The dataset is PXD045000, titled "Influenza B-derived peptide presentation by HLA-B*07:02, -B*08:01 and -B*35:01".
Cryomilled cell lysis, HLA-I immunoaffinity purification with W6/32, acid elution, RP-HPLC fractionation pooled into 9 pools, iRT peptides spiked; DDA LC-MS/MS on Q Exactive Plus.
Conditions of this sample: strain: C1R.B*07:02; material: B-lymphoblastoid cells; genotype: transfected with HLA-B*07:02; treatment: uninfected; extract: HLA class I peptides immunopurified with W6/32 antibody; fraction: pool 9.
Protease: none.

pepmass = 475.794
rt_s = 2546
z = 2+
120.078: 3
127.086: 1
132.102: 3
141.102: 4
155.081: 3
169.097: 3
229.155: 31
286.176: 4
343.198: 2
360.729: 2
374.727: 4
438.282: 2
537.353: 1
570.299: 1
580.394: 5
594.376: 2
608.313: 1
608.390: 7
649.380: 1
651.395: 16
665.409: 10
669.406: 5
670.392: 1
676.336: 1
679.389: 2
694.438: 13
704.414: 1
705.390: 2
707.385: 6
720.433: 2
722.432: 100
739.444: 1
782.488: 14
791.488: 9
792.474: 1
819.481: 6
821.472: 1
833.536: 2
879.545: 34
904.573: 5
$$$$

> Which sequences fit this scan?
1. APLRGLGGPL (0.99)

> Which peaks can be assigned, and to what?
b8 722.43 | y9 879.55 | y2 229.16 | y8 782.49 | a8 694.44 | b7 665.41 | a9 791.49 | b6 608.39 | b9 819.48 | a6 580.39 | y7 669.41 | y3 286.18 | a2 141.10 | y1 132.10 | internal GP 155.08 | b2 169.10 | b4 438.28 | internal PLRGLG 594.38 | y4 343.20 | internal GP-CO 127.09 | internal PLRGL 537.35 | b8-H2O 704.41

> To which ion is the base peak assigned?
m/z 722.432 is assigned as b8, that is, the first 8 residues (APLRGLGG), charge 1+.